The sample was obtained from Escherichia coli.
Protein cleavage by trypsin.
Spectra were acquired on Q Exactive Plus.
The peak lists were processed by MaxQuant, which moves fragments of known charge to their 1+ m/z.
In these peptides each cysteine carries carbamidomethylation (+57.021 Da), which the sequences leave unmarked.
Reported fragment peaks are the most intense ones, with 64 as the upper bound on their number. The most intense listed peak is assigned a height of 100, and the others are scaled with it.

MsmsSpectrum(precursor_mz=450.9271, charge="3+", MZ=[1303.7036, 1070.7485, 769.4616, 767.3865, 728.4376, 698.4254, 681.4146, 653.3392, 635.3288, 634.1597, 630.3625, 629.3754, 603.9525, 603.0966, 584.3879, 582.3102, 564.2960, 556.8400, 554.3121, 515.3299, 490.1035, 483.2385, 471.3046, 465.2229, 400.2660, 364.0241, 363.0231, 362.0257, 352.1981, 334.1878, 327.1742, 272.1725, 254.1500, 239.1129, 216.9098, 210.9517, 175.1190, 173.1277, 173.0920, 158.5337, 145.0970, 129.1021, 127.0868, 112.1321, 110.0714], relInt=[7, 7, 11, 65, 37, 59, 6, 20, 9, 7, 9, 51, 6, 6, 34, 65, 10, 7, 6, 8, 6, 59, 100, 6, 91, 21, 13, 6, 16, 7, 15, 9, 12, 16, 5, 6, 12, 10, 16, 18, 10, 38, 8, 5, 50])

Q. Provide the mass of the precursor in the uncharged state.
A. (m/z − 1.00728) × 3 = 1349.759 Da.

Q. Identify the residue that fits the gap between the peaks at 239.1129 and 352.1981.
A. Measured gap 113.0852 versus residue mass 113.0841: a match to leucine or isoleucine (L/I).

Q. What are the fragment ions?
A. 110.0714 (H immonium), 129.1021 (y1-H2O), 239.1129 (b2), 327.1742 (b6++), 334.1878 (b3-H2O), 352.1981 (b3), 400.2660 (y3), 465.2229 (b4-H2O), 471.3046 (y4), 483.2385 (b4), 554.3121 (a5), 556.8400 (y10++), 564.2960 (b5-H2O), 582.3102 (b5), 584.3879 (y5), 635.3288 (b6-H2O), 653.3392 (b6), 681.4146 (y6-NH3), 698.4254 (y6), 767.3865 (b7), 769.4616 (y7)

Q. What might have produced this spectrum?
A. HTIMVANLAPRK
Assignment confidence: 0.99

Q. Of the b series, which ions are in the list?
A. b2, b3, b4, b5, b6 and b7.

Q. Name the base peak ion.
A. The ion y4 gives the peak at m/z 471.3046; it corresponds to the last 4 residues (APRK), charge 1+.